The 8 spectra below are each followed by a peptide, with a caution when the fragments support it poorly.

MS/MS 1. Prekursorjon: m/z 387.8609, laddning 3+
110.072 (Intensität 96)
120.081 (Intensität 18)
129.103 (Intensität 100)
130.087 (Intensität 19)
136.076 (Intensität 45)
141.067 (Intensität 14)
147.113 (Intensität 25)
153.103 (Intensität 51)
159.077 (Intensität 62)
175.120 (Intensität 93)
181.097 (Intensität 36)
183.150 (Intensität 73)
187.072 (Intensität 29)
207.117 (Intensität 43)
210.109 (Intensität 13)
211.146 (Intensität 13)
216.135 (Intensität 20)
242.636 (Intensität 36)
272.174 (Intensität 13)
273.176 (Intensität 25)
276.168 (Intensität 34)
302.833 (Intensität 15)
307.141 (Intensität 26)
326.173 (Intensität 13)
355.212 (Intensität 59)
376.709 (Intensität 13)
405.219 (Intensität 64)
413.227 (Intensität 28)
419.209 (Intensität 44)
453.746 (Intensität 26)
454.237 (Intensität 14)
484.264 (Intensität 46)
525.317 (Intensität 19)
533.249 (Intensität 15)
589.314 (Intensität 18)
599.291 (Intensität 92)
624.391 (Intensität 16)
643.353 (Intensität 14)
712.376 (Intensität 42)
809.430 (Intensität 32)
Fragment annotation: 175.120 (y1 +R); 276.168 (y2 +T); 413.227 (y3 +H); 207.117 (y3^2); 484.264 (y4 +A); 242.636 (y4^2); 599.291 (y5 +D); 712.376 (y6 +I); 809.430 (y7 +P); 405.219 (y7^2); 453.746 (y8^2 +P); 302.833 (y8^3); 141.067 (int. GT(-h2o)); 153.103 (int. T(-h2o)P-CO); 159.077 (int. DA-CO); 181.097 (int. T(-h2o)P); 183.150 (int. PI-CO); 187.072 (int. DA); 211.146 (int. PI); 326.173 (int. PID); 110.072 (imm(H))
Likeliest peptide: DGT(-h2o)PPIDAHTR
Reliability: uncertain
Runners-up: D(-h2o)GTPPIDAHTR (outside chance)

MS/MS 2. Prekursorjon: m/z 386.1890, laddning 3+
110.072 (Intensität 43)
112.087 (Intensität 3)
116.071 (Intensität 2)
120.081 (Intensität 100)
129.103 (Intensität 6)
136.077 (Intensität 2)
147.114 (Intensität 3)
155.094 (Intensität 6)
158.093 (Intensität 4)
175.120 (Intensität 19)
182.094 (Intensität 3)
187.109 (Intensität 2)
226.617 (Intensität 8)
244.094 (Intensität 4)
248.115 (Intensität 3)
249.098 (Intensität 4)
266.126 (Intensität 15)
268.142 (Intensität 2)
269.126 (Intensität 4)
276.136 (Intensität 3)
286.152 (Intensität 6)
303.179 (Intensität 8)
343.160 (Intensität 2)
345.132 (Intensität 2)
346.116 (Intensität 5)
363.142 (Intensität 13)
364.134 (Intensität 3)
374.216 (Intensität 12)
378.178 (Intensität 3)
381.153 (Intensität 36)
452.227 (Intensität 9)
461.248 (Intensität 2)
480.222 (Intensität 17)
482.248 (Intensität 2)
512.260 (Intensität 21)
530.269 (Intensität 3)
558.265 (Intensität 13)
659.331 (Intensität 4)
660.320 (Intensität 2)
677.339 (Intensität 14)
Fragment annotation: 175.120 (y1 +R); 303.179 (y2 +Q); 374.216 (y3 +A); 461.248 (y4 +S); 530.269 (y5 +S(-h2o)); 677.339 (y6 +F); 266.126 (b2 +HQ); 381.153 (b3 +D); 480.222 (b4 +V); 158.093 (y1-NH3); 286.152 (y2-NH3); 512.260 (y5-H2O); 659.331 (y6-H2O); 248.115 (b2-H2O); 249.098 (b2-NH3); 363.142 (b3-H2O); 452.227 (a4); 244.094 (int. QD); 343.160 (int. QDV); 110.072 (imm(H)); 112.087 (imm(R-NH3)); 120.081 (imm(F))
Likeliest peptide: HQDVFS(-h2o)SAQR
Reliability: probable
PTMs: dehydration on S6
Mass error: +2.6 ppm
Backbone bonds with an ion: 8 of 9
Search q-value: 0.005
Order not shown by the fragments: H1-Q2

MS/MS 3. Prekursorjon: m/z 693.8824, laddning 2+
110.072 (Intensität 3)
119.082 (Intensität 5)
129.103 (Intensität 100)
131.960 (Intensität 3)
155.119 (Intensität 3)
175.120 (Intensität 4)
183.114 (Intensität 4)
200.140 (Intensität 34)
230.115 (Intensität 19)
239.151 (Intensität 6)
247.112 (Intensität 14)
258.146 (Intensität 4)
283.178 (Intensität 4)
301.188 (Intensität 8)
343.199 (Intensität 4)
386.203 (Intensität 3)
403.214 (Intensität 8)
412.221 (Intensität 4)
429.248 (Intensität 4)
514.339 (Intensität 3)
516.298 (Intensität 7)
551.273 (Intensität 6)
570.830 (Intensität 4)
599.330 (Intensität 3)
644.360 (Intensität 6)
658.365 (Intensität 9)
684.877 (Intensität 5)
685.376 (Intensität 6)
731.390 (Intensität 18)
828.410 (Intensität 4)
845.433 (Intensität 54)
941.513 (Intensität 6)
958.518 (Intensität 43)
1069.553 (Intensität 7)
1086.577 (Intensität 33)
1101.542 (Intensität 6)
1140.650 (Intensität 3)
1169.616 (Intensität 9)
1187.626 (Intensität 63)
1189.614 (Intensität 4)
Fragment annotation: 247.112 (y2 +PM); 403.214 (y3 +R); 516.298 (y4 +L); 644.360 (y5 +Q); 731.390 (y6 +S); 845.433 (y7 +N); 958.518 (y8 +I); 1086.577 (y9 +Q); 1187.626 (y10 +T); 658.365 (y11^2 +K); 200.140 (b2 +AK); 301.188 (b3 +T); 429.248 (b4 +Q); 1140.650 (b10); 570.830 (b10^2); 828.410 (y7-NH3); 1069.553 (y9-NH3); 1169.616 (y10-H2O); 183.114 (b2-NH3); 283.178 (b3-H2O); 412.221 (b4-NH3); 684.877 (precursor-H2O^2); 685.376 (precursor-NH3^2); 230.115 (int. TQ); 343.199 (int. TQI)
Likeliest peptide: AKTQINSQLRPM
Reliability: secure
PTMs: none
Mass error: +3.8 ppm
Backbone bonds with an ion: 10 of 11
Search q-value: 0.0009
Peptide ends: one end was not made by the enzyme
Order not shown by the fragments: P11-M12

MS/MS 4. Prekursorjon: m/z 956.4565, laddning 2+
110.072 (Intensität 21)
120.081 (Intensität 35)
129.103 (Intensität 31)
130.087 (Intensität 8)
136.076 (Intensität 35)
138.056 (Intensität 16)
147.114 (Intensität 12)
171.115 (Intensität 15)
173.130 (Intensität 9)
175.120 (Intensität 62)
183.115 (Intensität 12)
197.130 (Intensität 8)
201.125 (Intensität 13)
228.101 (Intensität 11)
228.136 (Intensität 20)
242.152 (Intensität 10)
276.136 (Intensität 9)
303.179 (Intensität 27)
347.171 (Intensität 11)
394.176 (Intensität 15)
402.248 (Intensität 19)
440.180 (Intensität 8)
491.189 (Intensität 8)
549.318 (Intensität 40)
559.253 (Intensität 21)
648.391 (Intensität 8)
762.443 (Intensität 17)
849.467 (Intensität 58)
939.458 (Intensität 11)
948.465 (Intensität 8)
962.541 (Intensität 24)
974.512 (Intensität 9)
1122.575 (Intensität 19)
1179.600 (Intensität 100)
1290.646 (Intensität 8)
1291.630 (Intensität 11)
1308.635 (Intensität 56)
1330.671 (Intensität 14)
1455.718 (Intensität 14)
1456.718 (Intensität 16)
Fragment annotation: 175.120 (y1 +R); 303.179 (y2 +Q); 402.248 (y3 +V); 549.318 (y4 +F); 648.391 (y5 +V); 762.443 (y6 +N); 849.467 (y7 +S); 962.541 (y8 +I); 1122.575 (y9 +C(cam)); 1179.600 (y10 +G); 1308.635 (y11 +E); 1455.718 (y12 +F); 171.115 (b2 +LG); 228.136 (b3 +G); 1290.646 (y11-H2O); 1291.630 (y11-NH3); 440.180 (b5-NH3); 173.130 (int. IS-CO); 183.115 (int. IS-H2O); 201.125 (int. IS); 120.081 (imm(F)); 1456.718 (y12 iso1)
Likeliest peptide: LGGS(fo)NFEGC(cam)ISNVFVQR
Reliability: probable
PTMs: formylation on S4 and carbamidomethylation on C9
Mass error: +2.1 ppm
Backbone bonds with an ion: 14 of 16
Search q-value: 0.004
Order not shown by the fragments: L1-G2, S4-N5

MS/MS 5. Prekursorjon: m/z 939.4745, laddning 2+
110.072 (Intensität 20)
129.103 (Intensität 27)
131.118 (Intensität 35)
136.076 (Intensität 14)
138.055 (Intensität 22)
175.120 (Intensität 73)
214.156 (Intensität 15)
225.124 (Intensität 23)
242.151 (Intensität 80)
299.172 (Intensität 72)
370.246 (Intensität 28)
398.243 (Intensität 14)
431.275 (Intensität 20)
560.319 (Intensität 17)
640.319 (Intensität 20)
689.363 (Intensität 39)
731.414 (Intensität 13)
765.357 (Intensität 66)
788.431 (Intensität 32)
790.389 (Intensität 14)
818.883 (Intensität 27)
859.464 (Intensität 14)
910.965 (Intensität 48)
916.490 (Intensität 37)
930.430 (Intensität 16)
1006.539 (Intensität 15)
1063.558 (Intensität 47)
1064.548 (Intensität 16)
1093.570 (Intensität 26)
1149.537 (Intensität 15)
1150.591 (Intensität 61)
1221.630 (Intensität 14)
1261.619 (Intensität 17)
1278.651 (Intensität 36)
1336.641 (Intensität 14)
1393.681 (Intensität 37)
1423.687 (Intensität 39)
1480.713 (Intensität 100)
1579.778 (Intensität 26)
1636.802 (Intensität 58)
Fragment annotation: 175.120 (y1 +R); 431.275 (y3 +AK(cam)); 560.319 (y4 +E); 689.363 (y5 +E); 788.431 (y6 +V); 916.490 (y7 +Q); 1063.558 (y8 +F); 1150.591 (y9 +S); 1278.651 (y10 +Q); 1393.681 (y11 +D); 1480.713 (y12 +S); 1579.778 (y13 +V); 790.389 (y13^2); 1636.802 (y14 +G); 242.151 (b2 +LQ); 299.172 (b3 +G); 398.243 (b4 +V); 1261.619 (y10-NH3); 225.124 (b2-NH3); 214.156 (a2); 370.246 (a4)
Likeliest peptide: LQGVSDQSFQVEEAK(cam)R
Reliability: favoured

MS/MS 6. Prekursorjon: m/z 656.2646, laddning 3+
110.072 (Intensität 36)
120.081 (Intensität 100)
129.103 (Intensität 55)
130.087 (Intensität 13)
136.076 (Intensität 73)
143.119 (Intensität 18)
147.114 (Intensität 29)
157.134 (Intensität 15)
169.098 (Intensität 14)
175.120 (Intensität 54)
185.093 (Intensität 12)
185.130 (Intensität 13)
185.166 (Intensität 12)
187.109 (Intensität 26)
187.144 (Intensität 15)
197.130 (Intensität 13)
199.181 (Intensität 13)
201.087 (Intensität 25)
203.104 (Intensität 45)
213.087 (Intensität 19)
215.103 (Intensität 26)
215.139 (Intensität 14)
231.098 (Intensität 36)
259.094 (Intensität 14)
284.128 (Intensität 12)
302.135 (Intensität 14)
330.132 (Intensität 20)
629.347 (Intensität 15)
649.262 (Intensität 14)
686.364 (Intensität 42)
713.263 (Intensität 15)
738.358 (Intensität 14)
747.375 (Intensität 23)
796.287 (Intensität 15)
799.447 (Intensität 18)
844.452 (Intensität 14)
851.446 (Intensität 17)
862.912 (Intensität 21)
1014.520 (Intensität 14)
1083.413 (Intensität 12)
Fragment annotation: 175.120 (y1 +R); 713.263 (y5); 231.098 (b2 +TE); 302.135 (b3 +A); 1083.413 (y9-CH4SO); 213.087 (b2-H2O); 284.128 (b3-H2O); 203.104 (a2); 330.132 (int. EAE); 120.081 (imm(F))
Likeliest peptide: TEAEELFGETM(ox)EM(diox)MDR
Reliability: outside chance
Runners-up: TEAEELFGETM(ox)EMM(diox)DR (outside chance)

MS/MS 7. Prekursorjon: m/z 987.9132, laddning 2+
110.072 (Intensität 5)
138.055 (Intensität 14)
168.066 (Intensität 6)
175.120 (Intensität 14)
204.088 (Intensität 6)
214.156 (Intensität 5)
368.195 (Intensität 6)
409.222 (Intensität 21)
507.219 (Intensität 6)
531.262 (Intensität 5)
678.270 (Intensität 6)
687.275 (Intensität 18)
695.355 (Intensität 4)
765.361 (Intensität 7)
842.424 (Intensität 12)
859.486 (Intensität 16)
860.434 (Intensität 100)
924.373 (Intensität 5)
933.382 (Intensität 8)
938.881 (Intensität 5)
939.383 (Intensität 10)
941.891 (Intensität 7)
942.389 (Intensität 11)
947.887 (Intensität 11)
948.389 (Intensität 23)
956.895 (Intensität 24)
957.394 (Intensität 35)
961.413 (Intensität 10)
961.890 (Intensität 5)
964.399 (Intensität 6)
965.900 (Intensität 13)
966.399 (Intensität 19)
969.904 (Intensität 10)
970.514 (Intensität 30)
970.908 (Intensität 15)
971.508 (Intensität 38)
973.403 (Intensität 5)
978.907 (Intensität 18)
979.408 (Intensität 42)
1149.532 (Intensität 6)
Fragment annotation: 175.120 (y1 +R); 409.222 (y3 +FS); 765.361 (y7); 1149.532 (y11); 507.219 (y4-NH3); 368.195 (b4-H2O); 214.156 (a2); 978.907 (precursor-H2O^2); 979.408 (precursor-NH3^2)
Likeliest peptide: QISGTDGEGNNVPSGDFSR with a calcium ion in place of two protons (+37.947 Da) (unlocalised)
Reliability: uncertain

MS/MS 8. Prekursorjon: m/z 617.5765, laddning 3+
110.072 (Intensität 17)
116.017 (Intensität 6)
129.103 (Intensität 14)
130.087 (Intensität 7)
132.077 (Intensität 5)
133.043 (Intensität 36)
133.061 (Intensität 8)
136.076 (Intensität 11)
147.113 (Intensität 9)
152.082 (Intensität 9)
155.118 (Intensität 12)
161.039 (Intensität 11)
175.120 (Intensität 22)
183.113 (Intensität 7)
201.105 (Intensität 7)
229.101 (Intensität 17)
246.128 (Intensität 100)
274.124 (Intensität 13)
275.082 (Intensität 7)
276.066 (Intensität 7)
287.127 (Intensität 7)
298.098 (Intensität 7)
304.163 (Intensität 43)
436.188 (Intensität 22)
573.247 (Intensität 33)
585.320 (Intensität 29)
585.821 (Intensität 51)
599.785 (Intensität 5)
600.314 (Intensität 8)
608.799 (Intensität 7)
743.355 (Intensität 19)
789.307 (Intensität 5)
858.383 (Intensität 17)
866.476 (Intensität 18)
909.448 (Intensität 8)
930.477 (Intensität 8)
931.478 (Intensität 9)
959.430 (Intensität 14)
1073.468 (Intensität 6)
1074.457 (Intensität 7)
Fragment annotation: 147.113 (y1 +K); 436.188 (y3 +C(cam)E); 573.247 (y4 +H); 287.127 (y4^2); 743.355 (y6 +GI); 858.383 (y7 +D); 959.430 (y8 +T); 1074.457 (y9 +N(deam)); 789.307 (y13^2); 274.124 (b2 +C(cam)L); 129.103 (y1-H2O); 130.087 (y1-NH3); 133.043 (a1); 246.128 (a2); 275.082 (int. NC(cam)); 298.098 (int. HC(cam)); 110.072 (imm(H))
Likeliest peptide: C(cam)LNC(cam)NDN(deam)TDGIHC(cam)EK
Reliability: uncertain
Runners-up: C(cam)LNC(cam)N(deam)DNTDGIHC(cam)EK (outside chance); C(cam)LN(deam)C(cam)NDNTDGIHC(cam)EK (outside chance)

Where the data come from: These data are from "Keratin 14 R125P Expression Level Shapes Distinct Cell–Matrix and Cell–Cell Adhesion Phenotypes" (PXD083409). Organism of origin: Homo sapiens. The study asks how the expression level of the dominant keratin 14 R125P mutation, which causes epidermolysis bullosa simplex, reshapes the adhesome and matrisome. Integrin adhesion complexes were isolated from isogenic human keratinocyte lines expressing defined ratios of wild-type and mutant K14 and quantified by label-free spectral-count proteomics. Sample details: material: integrin adhesion complexes from keratinocytes; time: 72 h culture; extract: DTBP-crosslinked integrin adhesion complex isolation, in-gel trypsin digestion. The peptides result from digestion with trypsin. Instrument | Q Exactive HF.